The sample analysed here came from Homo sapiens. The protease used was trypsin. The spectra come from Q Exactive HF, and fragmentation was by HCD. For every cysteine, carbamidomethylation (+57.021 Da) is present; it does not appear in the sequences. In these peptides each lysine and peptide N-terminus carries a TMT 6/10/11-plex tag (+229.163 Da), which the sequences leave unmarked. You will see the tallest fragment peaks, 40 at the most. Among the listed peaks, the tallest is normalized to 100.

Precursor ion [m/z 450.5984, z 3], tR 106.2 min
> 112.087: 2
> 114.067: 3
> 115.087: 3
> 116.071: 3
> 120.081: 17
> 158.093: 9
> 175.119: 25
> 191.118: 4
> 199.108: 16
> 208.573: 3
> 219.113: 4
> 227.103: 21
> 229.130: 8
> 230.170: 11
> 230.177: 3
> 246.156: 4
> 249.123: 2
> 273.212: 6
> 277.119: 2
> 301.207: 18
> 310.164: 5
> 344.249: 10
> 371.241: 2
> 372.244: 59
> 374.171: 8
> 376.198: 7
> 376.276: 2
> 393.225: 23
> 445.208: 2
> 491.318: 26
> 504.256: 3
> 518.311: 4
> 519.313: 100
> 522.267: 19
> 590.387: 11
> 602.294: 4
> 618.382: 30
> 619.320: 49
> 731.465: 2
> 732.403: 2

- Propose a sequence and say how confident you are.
  AAFVLPEFAR
Conf.: 0.99

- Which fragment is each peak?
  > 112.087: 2 imm(R-NH3)
> 114.067: 3 unassigned
> 115.087: 3 unassigned
> 116.071: 3 unassigned
> 120.081: 17 imm(F)
> 158.093: 9 y1-NH3
> 175.119: 25 y1
> 191.118: 4 AF-CO internal
> 199.108: 16 PE-CO internal
> 208.573: 3 unassigned
> 219.113: 4 AF internal
> 227.103: 21 PE internal
> 229.130: 8 y2-NH3
> 230.170: 11 whole tag
> 230.177: 3 unassigned
> 246.156: 4 y2
> 249.123: 2 EF-CO internal
> 273.212: 6 a1
> 277.119: 2 EF internal
> 301.207: 18 b1
> 310.164: 5 y5++
> 344.249: 10 a2
> 371.241: 2 unassigned
> 372.244: 59 b2
> 374.171: 8 PEF internal
> 376.198: 7 y3-NH3
> 376.276: 2 unassigned
> 393.225: 23 y3
> 445.208: 2 PEFA internal
> 491.318: 26 a3
> 504.256: 3 y4-H2O
> 518.311: 4 unassigned
> 519.313: 100 b3
> 522.267: 19 y4
> 590.387: 11 a4
> 602.294: 4 y5-NH3
> 618.382: 30 b4
> 619.320: 49 y5
> 731.465: 2 b5
> 732.403: 2 y6

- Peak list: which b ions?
  b1, b2, b3, b4 and b5.

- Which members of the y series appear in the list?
  y1, y2, y3, y4, y5 and y6.

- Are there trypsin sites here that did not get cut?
  The peptide contains none.